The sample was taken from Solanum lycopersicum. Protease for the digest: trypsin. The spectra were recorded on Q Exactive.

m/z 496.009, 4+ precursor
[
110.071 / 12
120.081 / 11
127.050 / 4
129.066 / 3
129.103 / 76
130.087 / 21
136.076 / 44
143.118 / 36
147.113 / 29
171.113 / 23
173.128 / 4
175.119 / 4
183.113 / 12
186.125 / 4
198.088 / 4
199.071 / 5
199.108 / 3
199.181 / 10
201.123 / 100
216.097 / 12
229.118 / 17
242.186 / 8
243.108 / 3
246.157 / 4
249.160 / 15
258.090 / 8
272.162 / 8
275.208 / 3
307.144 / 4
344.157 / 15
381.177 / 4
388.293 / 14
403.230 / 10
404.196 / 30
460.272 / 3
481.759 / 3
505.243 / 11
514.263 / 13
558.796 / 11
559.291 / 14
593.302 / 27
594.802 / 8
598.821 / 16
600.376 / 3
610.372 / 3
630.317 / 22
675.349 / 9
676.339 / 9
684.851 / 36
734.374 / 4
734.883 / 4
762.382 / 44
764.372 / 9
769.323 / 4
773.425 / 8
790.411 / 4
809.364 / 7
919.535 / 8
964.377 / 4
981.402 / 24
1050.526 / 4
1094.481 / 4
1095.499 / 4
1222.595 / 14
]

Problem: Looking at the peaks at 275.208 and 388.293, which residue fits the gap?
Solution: They sit 113.085 apart, and that matches leucine or isoleucine (L/I) (residue mass 113.084).

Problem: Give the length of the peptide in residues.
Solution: Peptide length = 17 residues.

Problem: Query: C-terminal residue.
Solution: Lysine [K].

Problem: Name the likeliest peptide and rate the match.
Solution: AVTNQVGDNYYRPDLKK
Certainty: confident, 99%

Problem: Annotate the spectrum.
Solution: 129.103 y(1)-H2O | 130.087 y(1)-NH3 | 136.076 immonium Y | 143.118 a(2) | 147.113 y(1) | 171.113 b(2) | 272.162 b(3) | 275.208 y(2) | 344.157 int TNQ | 388.293 y(3) | 460.272 y(7)^2+ | 514.263 b(5) | 598.821 y(9)^2+ | 600.376 y(5) | 676.339 y(11)-NH3^2+ | 684.851 y(11)^2+ | 734.374 y(12)^2+ | 919.535 y(7)

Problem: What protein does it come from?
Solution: Ribosomal eL28/Mak16 domain-containing protein (LOC101247801, A0A3Q7FVJ9), residues 100 to 116.

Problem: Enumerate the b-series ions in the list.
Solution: b2, b3 and b5.